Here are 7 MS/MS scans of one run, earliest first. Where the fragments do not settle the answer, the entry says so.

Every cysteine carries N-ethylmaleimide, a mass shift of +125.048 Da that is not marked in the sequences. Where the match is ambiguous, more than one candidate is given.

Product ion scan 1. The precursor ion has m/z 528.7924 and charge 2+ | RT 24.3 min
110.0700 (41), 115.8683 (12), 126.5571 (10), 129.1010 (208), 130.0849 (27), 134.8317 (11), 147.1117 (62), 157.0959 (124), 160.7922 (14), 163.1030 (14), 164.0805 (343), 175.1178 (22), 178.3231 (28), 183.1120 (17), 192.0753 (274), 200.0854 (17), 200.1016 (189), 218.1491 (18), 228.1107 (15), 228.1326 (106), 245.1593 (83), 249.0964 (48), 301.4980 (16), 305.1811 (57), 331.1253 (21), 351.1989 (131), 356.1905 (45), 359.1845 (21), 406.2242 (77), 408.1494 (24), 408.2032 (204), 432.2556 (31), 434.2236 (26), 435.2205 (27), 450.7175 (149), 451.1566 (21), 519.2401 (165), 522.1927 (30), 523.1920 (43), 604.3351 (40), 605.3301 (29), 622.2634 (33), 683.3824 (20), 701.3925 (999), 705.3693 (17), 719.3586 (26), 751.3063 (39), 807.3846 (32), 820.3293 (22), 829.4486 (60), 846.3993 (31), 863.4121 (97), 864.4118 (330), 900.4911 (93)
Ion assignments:
| m/z | ion |
|---|---|
| 175.12 | y_1 +R |
| 432.26 | y_4 +TGV |
| 604.34 | y_6 +TA |
| 701.39 | y_7 +P |
| 351.20 | y_7^2+ |
| 829.45 | y_8 +Q |
| 900.49 | y_9 +A |
| 157.10 | b_2 +GV |
| 228.13 | b_3 +A |
| 356.19 | b_4 +Q |
| 683.38 | y_7-H2O |
| 406.22 | y_8-H2O^2+ |
| 129.10 | a_2 |
| 200.10 | internal AQ |
Candidates, best first:
- GVAQPTATGVR (confident)
Mods: none; Formula: C44H77N15O15; Order not fixed by the main ion series: G1-V2, T6-A7, T8-V10

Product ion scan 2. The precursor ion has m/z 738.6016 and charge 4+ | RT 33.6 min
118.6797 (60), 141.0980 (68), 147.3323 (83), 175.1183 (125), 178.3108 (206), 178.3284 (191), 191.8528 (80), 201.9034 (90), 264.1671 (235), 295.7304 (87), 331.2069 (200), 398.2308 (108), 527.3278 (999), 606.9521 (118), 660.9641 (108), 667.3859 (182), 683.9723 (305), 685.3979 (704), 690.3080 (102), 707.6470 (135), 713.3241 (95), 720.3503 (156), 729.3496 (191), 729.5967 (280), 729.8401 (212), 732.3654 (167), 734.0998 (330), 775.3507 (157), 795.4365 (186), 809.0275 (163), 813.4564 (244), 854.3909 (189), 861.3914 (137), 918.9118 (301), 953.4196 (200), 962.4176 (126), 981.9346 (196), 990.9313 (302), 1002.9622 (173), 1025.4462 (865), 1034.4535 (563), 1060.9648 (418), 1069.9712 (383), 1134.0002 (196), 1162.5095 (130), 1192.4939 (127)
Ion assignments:
| m/z | ion |
|---|---|
| 175.12 | y_1 +R |
| 331.21 | y_3 +GV |
| 527.33 | y_5 +PV |
| 264.17 | y_5^2+ |
| 685.40 | y_7 +GT |
| 813.46 | y_8 +Q |
| 854.39 | b_15^2+ |
| 918.91 | b_16^2+ +E |
| 962.42 | b_17^2+ +S |
| 990.93 | b_18^2+ +G |
| 660.96 | b_18^3+ |
| 1034.45 | b_19^2+ +S |
| 1069.97 | b_20^2+ +A |
| 1134.00 | b_21^2+ +Q |
| 1162.51 | b_22^2+ +G |
| 775.35 | b_22^3+ |
| 809.03 | b_23^3+ +T |
| 667.39 | y_7-H2O |
| 795.44 | y_8-H2O |
| 398.23 | y_8-H2O^2+ |
| 1192.49 | b_11-H2O |
| 953.42 | b_17-H2O^2+ |
| 981.93 | b_18-H2O^2+ |
| 1025.45 | b_19-H2O^2+ |
| 1060.96 | b_20-H2O^2+ |
| 734.10 | precursor-H2O^4+ |
Candidates, best first:
- N(+0.98)GGGWQTPHHHLQQQESGSAQGTPVGVR (possible)
- NGGGWQTPHHHLQ(+0.98)QQESGSAQGTPVGVR (unlikely)
- NGGGWQ(+0.98)TPHHHLQQQESGSAQGTPVGVR (unlikely)

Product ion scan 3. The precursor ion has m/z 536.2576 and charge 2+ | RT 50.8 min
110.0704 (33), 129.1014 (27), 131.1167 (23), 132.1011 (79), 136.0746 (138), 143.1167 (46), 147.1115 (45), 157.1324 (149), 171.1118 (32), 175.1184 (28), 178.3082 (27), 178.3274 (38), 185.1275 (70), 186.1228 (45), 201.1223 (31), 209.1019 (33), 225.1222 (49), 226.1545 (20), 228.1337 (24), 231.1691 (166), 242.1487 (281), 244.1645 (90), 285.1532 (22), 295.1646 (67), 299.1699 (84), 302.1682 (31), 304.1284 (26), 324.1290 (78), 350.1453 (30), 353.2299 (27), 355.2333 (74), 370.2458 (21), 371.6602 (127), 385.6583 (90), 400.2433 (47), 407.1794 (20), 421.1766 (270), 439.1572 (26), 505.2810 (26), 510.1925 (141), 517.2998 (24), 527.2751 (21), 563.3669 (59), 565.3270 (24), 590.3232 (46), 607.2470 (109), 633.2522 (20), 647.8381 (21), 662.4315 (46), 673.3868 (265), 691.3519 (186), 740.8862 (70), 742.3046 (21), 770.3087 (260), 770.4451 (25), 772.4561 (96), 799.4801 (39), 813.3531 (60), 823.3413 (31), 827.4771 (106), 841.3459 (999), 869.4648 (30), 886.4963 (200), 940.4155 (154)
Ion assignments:
| m/z | ion |
|---|---|
| 132.10 | y_1 +L |
| 231.17 | y_2 +V |
| 209.10 | b_2 +AH |
| 510.19 | b_5 +EGD |
| 607.25 | b_6 +P |
| 304.13 | b_6^2+ |
| 770.31 | b_7 +Y |
| 385.66 | b_7^2+ |
| 841.35 | b_8 +A |
| 421.18 | b_8^2+ |
| 940.42 | b_9 +V |
| 823.34 | b_8-H2O |
| 813.35 | a_8 |
| 143.12 | internal AV-CO |
| 171.11 | internal AV |
| 324.13 | internal HEG |
| 439.16 | internal HEGD |
| 110.07 | immonium H |
| 136.07 | immonium Y |
Candidates, best first:
- AHEGDPYAVL (confident)
Mods: none; Formula: C48H70N12O16; Order not fixed by the main ion series: A1-H2, E3-D5

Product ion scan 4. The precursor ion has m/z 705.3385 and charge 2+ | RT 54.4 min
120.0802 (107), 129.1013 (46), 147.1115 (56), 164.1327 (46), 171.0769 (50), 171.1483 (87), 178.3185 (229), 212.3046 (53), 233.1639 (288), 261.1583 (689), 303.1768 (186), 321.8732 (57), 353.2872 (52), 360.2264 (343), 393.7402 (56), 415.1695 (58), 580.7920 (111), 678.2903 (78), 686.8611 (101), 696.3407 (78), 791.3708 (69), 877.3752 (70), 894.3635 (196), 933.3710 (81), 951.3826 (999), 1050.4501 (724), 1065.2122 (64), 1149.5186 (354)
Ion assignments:
| m/z | ion |
|---|---|
| 303.18 | y_2 +QR |
| 678.29 | y_5 +EMD |
| 894.36 | y_7 +SE |
| 951.38 | y_8 +G |
| 1050.45 | y_9 +V |
| 1149.52 | y_10 +V |
| 261.16 | b_2 +IF |
| 360.23 | b_3 +V |
| 933.37 | y_8-H2O |
| 233.16 | a_2 |
| 696.34 | precursor-H2O^2+ |
| 120.08 | immonium F |
Candidates, best first:
- IFVVGSEEMDQR (confident)
Mods: none; Formula: C60H96N16O21S; Order not fixed by the main ion series: I1-F2, S6-E7, E8-D10, Q11-R12

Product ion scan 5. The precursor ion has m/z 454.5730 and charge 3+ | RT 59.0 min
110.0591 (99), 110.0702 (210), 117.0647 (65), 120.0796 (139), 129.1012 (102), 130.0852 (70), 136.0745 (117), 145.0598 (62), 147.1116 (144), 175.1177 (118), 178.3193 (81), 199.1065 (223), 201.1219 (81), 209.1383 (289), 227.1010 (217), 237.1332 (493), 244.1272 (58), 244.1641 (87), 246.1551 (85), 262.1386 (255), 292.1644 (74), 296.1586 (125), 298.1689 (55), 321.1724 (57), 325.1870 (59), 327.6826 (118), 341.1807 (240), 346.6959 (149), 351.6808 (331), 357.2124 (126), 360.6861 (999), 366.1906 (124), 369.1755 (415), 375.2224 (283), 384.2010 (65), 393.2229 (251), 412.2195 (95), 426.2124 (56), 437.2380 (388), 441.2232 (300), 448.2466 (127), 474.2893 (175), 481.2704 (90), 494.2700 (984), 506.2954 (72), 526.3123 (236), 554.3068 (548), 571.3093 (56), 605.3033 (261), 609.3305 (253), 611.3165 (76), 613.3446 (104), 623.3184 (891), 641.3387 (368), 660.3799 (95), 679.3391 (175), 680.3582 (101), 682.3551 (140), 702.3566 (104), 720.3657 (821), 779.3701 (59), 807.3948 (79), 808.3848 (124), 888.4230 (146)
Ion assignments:
| m/z | ion |
|---|---|
| 175.12 | y_1 +R |
| 246.16 | y_2 +A |
| 393.22 | y_3 +F |
| 494.27 | y_4 +T |
| 623.32 | y_5 +E |
| 720.37 | y_6 +P |
| 360.69 | y_6^2+ |
| 807.39 | y_7 +S |
| 237.13 | b_2 +HV |
| 384.20 | b_3 +F |
| 441.22 | b_4 +G |
| 554.31 | b_5 +L |
| 641.34 | b_6 +S |
| 321.17 | b_6^2+ |
| 605.30 | y_5-H2O |
| 702.36 | y_6-H2O |
| 351.68 | y_6-H2O^2+ |
| 366.19 | b_3-H2O |
| 209.14 | a_2 |
| 526.31 | a_5 |
| 613.34 | a_6 |
| 199.11 | internal PE-CO |
| 201.12 | internal LS |
| 227.10 | internal PE |
| 110.07 | immonium H |
| 120.08 | immonium F |
Candidates, best first:
- HVFGLSPETFAR as its M+1 isotope (confident)
Mods: none; Formula: C63H93N17O17; Order not fixed by the main ion series: H1-V2

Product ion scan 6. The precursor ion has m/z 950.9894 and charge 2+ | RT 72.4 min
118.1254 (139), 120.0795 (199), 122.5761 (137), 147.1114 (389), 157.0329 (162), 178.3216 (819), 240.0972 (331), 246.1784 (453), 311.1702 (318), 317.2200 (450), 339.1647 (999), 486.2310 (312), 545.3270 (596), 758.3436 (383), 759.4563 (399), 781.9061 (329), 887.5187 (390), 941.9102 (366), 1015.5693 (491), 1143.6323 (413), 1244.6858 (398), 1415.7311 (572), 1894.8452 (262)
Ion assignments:
| m/z | ion |
|---|---|
| 147.11 | y_1 +K |
| 246.18 | y_2 +V |
| 317.22 | y_3 +A |
| 545.33 | y_5 +DL |
| 759.46 | y_7 +TI |
| 887.52 | y_8 +Q |
| 1015.57 | y_9 +Q |
| 1143.63 | y_10 +Q |
| 1244.69 | y_11 +T |
| 1415.73 | y_13 +GN |
| 781.91 | y_14^2+ +F |
| 240.10 | b_2 +(-18.01)-EQ |
| 339.16 | b_3 +V |
| 486.23 | b_4 +F |
| 758.34 | b_7 +GNT |
| 311.17 | a_3 |
| 120.08 | immonium F |
Candidates, best first:
- (-18.01)-EQVFGNTQQQTIDLAVK (likely)

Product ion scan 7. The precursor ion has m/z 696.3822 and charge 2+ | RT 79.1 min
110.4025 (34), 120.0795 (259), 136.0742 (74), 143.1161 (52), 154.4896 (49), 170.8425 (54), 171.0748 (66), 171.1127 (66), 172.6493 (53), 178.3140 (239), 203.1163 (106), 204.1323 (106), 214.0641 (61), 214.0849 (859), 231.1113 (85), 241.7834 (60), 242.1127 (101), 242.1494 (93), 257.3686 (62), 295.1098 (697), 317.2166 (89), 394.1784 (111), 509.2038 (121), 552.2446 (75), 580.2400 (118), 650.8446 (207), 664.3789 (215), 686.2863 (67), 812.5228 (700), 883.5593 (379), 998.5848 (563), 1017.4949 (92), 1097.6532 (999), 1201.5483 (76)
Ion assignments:
| m/z | ion |
|---|---|
| 204.13 | y_2 +GK |
| 317.22 | y_3 +I |
| 812.52 | y_8 |
| 883.56 | y_9 +A |
| 998.58 | y_10 +D |
| 1097.65 | y_11 +V |
| 295.11 | b_2 +FM(+15.99) |
| 394.18 | b_3 +V |
| 509.20 | b_4 +D |
| 580.24 | b_5 +A |
| 231.11 | b_2-CH4SO |
| 552.24 | a_5 |
| 664.38 | precursor-CH4SO^2+ |
| 143.12 | internal IG-CO |
| 171.11 | internal IG |
| 120.08 | immonium F |
Candidates, best first:
- FM(+15.99)VDAPALTIIGK (confident)
Mods: oxidation on M2; Formula: C64H106N14O18S; Order not fixed by the main ion series: F1-M2, P6-I10, G12-K13

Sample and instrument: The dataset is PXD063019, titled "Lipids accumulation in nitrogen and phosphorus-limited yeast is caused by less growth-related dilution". The study covers Yarrowia lipolytica and Rhodotorula toruloides. Recorded for this sample: strain: IFO0880; material: cells; method: label-free data-dependent acquisition, Orbitrap Fusion Lumos. The digestion used trypsin. Ion dissociation was performed by HCD.